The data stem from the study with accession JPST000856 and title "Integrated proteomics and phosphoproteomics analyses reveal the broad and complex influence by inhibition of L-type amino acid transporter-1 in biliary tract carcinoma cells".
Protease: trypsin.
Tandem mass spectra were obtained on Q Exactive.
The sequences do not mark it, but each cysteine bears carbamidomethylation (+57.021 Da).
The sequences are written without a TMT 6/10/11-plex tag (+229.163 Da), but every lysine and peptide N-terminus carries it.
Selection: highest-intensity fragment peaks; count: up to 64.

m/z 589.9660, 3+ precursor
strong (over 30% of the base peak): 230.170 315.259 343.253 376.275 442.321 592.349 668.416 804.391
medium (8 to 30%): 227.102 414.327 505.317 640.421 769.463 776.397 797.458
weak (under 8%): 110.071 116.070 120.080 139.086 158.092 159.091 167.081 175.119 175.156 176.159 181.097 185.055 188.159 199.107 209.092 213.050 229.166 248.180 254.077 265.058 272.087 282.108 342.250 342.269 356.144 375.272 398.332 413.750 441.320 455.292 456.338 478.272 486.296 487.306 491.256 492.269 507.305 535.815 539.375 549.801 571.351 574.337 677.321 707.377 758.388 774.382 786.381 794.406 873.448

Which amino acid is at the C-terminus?
That is lysine (K).

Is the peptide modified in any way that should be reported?
Yes, namely phosphorylation on S7.

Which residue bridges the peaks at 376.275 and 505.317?
The observed gap, 129.042, agrees with the residue mass of glutamate (E), 129.043.

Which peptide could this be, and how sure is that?
IVPEEPS(ph)DSEK (very strong, 99%)

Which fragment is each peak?
- internal PE-28, 199.107
- internal PE-18, 209.092
- internal PE, 227.102
- whole tag, 230.170
- internal PS(ph), 265.058
- a1, 315.259
- b1, 343.253
- internal PEE, 356.144
- y1, 376.275
- a2, 414.327
- b2, 442.321
- y2-18, 487.306
- y2, 505.317
- b3, 539.375
- y3-18, 574.337
- y3, 592.349
- a4, 640.421
- b4, 668.416
- y4, 707.377
- a5, 769.463
- y5-98, 776.397
- b5, 797.458
- y6-98, 873.448